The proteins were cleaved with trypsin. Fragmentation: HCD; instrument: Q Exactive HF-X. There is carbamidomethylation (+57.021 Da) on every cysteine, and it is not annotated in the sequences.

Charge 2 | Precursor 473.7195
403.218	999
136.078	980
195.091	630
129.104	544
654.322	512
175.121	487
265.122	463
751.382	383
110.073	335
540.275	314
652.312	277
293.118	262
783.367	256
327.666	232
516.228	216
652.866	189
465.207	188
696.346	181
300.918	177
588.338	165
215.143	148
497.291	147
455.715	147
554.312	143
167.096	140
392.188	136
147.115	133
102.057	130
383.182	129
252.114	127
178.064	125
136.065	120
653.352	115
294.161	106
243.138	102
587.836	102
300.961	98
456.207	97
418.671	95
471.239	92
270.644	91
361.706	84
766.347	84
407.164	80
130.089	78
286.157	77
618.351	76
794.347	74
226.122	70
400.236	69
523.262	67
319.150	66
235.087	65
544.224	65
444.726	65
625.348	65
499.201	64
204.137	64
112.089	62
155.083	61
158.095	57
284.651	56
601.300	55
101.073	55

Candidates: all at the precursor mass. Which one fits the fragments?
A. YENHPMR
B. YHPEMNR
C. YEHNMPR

Choose A, YENHPMR.

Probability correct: 95%
Interpreted peaks:
102.057,imm. E
110.073,imm. H
112.089,imm. R-NH3
136.078,imm. Y
158.095,y(1)-NH3
175.121,y(1)
252.114,int. NH
265.122,a(2)
270.644,y(4)^2
293.118,b(2)
319.150,y(5)-NH3^2
327.666,y(5)^2
383.182,y(6)-H2O^2
392.188,y(6)^2
403.218,y(3)
407.164,b(3)
465.207,p-NH3^2
516.228,a(4)
540.275,y(4)
544.224,b(4)
654.322,y(5)
766.347,y(6)-NH3
783.367,y(6)